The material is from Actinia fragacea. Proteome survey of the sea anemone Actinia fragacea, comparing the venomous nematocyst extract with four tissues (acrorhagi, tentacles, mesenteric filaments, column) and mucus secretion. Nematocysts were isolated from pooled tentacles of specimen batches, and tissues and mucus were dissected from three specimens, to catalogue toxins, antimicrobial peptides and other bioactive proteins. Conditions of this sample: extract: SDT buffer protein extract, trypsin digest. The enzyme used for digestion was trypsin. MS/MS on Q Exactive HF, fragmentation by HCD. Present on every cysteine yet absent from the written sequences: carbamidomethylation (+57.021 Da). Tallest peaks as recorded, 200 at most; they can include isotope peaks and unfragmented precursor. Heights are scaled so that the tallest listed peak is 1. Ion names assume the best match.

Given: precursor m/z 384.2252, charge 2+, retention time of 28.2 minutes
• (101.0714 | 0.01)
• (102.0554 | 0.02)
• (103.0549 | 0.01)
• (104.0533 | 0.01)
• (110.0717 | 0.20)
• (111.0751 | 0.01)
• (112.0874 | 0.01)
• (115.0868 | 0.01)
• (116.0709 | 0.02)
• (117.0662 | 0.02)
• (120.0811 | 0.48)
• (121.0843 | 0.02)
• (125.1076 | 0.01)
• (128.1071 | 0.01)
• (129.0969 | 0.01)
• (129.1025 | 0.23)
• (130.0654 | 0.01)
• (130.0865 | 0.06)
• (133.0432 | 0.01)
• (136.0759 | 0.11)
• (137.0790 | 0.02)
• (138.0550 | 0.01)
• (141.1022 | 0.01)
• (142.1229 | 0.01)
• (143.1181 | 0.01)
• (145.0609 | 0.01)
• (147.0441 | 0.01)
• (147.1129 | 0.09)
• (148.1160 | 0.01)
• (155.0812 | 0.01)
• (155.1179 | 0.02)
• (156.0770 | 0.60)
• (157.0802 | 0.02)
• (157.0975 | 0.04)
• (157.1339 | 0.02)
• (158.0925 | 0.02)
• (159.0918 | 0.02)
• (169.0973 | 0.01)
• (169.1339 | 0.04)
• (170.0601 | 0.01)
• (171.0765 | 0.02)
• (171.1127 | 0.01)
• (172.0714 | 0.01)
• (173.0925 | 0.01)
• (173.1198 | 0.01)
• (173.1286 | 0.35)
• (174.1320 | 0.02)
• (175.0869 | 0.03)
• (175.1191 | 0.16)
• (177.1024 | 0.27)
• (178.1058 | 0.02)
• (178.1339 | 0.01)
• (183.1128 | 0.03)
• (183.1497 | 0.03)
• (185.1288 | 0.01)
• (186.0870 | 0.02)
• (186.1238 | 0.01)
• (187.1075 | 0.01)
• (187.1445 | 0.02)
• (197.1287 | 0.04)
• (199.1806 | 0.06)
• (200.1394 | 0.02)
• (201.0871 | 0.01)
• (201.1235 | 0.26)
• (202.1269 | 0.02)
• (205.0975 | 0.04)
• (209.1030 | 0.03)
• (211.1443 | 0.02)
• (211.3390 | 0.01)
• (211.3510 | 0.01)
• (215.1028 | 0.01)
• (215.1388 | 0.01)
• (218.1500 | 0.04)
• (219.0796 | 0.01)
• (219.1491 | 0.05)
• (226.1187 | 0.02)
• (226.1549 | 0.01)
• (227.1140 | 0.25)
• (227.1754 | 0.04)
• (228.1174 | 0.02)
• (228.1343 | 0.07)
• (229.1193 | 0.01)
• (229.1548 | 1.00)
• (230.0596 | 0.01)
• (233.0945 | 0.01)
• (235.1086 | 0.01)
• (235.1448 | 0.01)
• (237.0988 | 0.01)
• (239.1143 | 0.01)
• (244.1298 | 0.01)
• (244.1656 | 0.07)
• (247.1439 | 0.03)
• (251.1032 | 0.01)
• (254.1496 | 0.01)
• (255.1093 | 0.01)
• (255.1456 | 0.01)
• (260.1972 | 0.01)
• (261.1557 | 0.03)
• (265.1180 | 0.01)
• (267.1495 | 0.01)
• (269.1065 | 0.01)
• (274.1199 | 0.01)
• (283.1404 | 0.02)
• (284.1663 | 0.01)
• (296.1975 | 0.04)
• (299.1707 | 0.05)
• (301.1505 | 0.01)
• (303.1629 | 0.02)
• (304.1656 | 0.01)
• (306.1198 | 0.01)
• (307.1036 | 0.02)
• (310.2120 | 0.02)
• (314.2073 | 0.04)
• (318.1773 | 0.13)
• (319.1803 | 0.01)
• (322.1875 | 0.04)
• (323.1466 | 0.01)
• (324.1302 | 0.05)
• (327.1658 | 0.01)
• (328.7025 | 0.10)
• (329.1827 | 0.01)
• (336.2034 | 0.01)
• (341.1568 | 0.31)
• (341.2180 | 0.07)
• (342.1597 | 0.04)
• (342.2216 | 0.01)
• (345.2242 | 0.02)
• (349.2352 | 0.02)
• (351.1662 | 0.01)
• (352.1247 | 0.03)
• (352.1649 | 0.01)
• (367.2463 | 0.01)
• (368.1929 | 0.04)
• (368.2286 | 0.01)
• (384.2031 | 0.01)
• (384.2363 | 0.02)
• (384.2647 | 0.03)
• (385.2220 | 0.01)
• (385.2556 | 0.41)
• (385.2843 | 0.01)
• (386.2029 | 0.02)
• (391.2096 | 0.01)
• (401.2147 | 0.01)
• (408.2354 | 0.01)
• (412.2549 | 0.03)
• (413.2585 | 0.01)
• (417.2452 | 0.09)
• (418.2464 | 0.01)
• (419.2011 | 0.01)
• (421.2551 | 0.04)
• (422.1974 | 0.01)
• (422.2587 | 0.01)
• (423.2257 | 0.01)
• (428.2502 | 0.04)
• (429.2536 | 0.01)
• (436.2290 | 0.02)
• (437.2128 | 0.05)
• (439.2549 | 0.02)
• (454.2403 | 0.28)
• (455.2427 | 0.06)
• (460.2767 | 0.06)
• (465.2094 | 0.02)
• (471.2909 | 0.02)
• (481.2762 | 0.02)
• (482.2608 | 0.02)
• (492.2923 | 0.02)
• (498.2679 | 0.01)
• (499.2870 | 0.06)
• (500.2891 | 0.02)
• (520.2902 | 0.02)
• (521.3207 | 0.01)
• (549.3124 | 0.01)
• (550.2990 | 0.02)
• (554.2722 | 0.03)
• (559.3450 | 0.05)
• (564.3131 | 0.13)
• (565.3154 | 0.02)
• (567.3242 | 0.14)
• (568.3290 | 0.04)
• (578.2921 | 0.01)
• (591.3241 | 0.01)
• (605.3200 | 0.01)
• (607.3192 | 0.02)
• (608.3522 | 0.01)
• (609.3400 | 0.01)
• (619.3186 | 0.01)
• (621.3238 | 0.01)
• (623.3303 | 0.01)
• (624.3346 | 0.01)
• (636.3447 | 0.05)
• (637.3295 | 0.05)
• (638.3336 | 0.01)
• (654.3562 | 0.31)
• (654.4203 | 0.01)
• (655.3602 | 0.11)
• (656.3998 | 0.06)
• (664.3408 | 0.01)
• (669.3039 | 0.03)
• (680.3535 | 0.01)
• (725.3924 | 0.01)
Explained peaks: y1 (156.0770), a2 (173.1286), y6 (654.3562), y3 (341.1568), y4 (454.2403), b2 (201.1235), y2 (227.1140), immonium H (110.0717), y5 (567.3242), y6 iso1 (655.3602), internal IIN (341.2180), y4 iso1 (455.2427), y3-NH3 (324.1302), internal INA (299.1707), y4-NH3 (437.2128), y6-NH3 (637.3295), y6-H2O (636.3447), internal SIIN (428.2502), b3-H2O (296.1975), y5 iso1 (568.3290), y3 iso1 (342.1597), b3 (314.2073), b2-H2O (183.1128), y2-H2O (209.1030), internal IINA (412.2549), a2 iso1 (174.1320), y1 iso1 (157.0802), y2 iso1 (228.1174), y4-H2O (436.2290), b2 iso1 (202.1269), y5-NH3 (550.2990), y3-H2O (323.1466), internal IIN iso1 (342.2216), internal SIIN iso1 (429.2536), y6-NH3 iso1 (638.3336), y5^2 (284.1663), internal IINA iso1 (413.2585), immonium H iso1 (111.0751)
Top hit: ISIINAH (prob. 99%)
Modified residues: none; Chemical formula: C34H58N10O10; Calculated monoisotopic mass: 766.4337 Da; Precursor error: +2.7 ppm; Intensity explained: 39%; Cleavages seen: 6 of 6; From protein: Lethal(2) giant larvae protein homolog 1-like isoform X1 (LOC116296285, A0A6P8I5D4); Residues: 831-837; Observed mass: 766.436 Da; Termini: one end was not made by the enzyme